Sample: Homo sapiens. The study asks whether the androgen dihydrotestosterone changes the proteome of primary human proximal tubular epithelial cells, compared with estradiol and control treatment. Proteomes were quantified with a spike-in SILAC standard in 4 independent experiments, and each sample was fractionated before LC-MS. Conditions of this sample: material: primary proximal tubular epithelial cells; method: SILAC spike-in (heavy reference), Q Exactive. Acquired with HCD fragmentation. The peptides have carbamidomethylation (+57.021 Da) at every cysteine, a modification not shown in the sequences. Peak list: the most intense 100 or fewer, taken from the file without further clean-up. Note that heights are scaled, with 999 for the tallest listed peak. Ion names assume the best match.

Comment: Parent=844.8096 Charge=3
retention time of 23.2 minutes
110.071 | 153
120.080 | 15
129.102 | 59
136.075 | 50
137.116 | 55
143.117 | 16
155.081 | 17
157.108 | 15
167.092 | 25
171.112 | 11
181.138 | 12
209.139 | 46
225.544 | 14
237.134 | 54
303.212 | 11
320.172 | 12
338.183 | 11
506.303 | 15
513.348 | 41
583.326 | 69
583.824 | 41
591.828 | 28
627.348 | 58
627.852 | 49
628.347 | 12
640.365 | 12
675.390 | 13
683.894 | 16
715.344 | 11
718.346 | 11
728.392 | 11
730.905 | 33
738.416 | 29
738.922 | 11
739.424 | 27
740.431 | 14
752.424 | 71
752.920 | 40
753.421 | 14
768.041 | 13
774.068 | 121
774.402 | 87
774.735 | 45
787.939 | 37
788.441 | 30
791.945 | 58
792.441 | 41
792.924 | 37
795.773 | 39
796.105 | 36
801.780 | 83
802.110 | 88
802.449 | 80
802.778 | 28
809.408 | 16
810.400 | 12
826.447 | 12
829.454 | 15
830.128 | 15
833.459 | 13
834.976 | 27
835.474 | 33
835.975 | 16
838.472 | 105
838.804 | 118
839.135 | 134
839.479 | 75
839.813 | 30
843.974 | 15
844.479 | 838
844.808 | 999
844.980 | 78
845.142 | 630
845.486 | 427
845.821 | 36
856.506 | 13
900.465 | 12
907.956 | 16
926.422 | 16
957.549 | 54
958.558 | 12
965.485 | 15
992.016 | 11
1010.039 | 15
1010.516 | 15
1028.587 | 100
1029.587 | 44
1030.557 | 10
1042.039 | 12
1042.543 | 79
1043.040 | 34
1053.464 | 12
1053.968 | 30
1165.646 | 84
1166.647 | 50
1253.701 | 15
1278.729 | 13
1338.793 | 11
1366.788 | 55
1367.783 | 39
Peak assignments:
ion	m/z
y2 +RK	303.212
y4 +PL	513.348
y7 +SQQ	856.506
y8 +T	957.549
y9 +A	1028.587
y10 +H	1165.646
y10^2	583.326
y11 +L	1278.729
y12^2 +A	675.390
y22^3	792.441
b11^2	591.828
b12 +A	1253.701
b12^2	627.348
b13 +L	1366.788
b13^2	683.894
b14^2 +H	752.424
b15^2 +A	787.939
b16^2 +T	838.472
b19^2 +SQQ	1010.039
y1-H2O	129.102
y13-NH3^2	730.905
b16-H2O^2	829.454
a13	1338.793
parent^3	844.479
int. AV-CO	143.117
int. AV	171.112
immonium H	110.071
y10^2 isotope	583.824
b12^2 isotope	627.852
b14^2 isotope	752.920
b14^2 2nd isotope	753.421
b15^2 isotope	788.441
parent^3 isotope	844.808
parent^3 2nd isotope	845.142
y8 isotope	958.558
y9 isotope	1029.587
y10 isotope	1166.647
b13 isotope	1367.783
Best candidate: RKAAVEALQSQALHATSQQPLRK picked at isotope +1
Conf.: probable
PTMs: none | Theoretical neutral mass: 2530.4092 Da | Taxon: Homo sapiens | Observed mass: 2531.407 Da (M+1 peak) | Stretches of unproven order: K2-Q11, S17-Q19, P20-L21, R22-K23